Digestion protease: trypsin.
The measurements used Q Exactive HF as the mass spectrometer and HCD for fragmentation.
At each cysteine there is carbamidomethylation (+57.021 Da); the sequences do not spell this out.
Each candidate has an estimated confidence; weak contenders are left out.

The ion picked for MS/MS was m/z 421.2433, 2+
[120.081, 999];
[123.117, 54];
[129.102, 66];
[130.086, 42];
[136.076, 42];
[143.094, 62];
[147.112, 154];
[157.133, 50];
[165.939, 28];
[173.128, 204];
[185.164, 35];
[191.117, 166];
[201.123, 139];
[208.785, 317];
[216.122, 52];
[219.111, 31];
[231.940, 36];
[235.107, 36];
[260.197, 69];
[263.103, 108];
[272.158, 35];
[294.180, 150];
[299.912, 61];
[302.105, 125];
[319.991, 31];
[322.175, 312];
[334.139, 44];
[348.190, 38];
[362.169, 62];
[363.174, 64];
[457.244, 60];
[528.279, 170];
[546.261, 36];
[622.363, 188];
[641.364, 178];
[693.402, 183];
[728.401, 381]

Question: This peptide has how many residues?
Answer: Residues: 7.

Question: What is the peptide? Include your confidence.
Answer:
1) LSIAYFK (99%)

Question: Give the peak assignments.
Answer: {"147.112": "y1", "294.180": "y2", "457.244": "y3", "528.279": "y4", "641.364": "y5", "728.401": "y6", "201.123": "b2", "129.102": "y1-H2O", "130.086": "y1-NH3", "173.128": "a2", "235.107": "internal AY", "272.158": "internal SIA", "348.190": "internal IAY", "120.081": "immonium F", "136.076": "immonium Y"}

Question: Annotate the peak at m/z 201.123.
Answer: m/z 201.123 corresponds to b2, i.e. the first 2 residues (LS), charge 1+.

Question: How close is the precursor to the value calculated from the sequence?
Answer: Theory gives m/z 421.2445; the error is then -3.0 ppm.